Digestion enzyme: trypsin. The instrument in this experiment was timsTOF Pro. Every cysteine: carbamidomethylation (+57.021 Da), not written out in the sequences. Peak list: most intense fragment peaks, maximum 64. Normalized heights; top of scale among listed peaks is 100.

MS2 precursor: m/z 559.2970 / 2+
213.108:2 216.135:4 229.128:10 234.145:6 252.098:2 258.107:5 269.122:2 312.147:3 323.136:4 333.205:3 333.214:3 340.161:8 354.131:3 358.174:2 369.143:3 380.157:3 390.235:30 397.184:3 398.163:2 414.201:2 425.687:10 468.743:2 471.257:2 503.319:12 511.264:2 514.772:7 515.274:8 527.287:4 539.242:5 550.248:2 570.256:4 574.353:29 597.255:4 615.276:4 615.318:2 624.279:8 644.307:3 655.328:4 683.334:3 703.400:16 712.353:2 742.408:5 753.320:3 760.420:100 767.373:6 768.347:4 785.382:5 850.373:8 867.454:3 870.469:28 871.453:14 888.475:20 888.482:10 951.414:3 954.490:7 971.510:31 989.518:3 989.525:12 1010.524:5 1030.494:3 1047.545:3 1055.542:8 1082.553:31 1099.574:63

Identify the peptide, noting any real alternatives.
AGTQGEALGVSK
Probability: 99%
Other possibilities: none

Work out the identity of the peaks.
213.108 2 ?
216.135 4 y2-H2O
229.128 10 ?
234.145 6 y2
252.098 2 ?
258.107 5 GEA internal
269.122 2 ?
312.147 3 ?
323.136 4 ?
333.205 3 ?
333.214 3 y3
340.161 8 b4-H2O
354.131 3 ?
358.174 2 b4
369.143 3 ?
380.157 3 ?
390.235 30 y4
397.184 3 b5-H2O
398.163 2 b5-NH3
414.201 2 ?
425.687 10 ?
468.743 2 ?
471.257 2 ?
503.319 12 y5
511.264 2 ?
514.772 7 y11-H2O++
515.274 8 y11-H2O++ isotope
527.287 4 ?
539.242 5 ?
550.248 2 ?
570.256 4 ?
574.353 29 y6
597.255 4 b7-H2O
615.276 4 b7
615.318 2 ?
624.279 8 ?
644.307 3 ?
655.328 4 ?
683.334 3 ?
703.400 16 y7
712.353 2 ?
742.408 5 y8-H2O
753.320 3 ?
760.420 100 y8
767.373 6 b9-H2O
768.347 4 b9-NH3
785.382 5 b9
850.373 8 ?
867.454 3 ?
870.469 28 y9-H2O
871.453 14 y9-NH3
888.475 20 y9
888.482 10 ?
951.414 3 ?
954.490 7 ?
971.510 31 y10-H2O
989.518 3 ?
989.525 12 y10
1010.524 5 ?
1030.494 3 ?
1047.545 3 ?
1055.542 8 ?
1082.553 31 ?
1099.574 63 ?

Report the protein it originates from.
Leucine--tRNA ligase (leuS, Q57B80), residues 700 to 711.